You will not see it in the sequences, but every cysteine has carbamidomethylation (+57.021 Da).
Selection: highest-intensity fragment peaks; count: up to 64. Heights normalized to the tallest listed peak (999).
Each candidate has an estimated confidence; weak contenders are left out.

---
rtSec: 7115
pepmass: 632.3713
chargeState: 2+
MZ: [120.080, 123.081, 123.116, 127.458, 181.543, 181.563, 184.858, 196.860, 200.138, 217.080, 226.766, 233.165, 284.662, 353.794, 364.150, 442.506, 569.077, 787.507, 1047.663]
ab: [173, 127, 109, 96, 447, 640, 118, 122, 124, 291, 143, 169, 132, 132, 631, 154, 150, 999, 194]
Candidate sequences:
- SEFIPAVFLLK (prob. 70%)
Observed mass: 1262.728 Da
Fragment assignments: 120.080 Imm-F | 217.080 b2 | 364.150 b3 | 787.507 y7 | 1047.663 y9

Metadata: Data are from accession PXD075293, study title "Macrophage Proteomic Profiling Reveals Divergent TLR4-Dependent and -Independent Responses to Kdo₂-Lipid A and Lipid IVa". The specimen is from Mus musculus. Experimental condition: strain: immortalized bone-marrow-derived macrophages (iBMDM); material: cells; genotype: wild type; treatment: Pam3CSK4 priming then transfected Kdo2-lipid A (double stimulation); time: 6 h priming then 24 h transfection. The sample was digested using trypsin. For these measurements the instrument was LTQ Orbitrap Elite and fragmentation was done by HCD.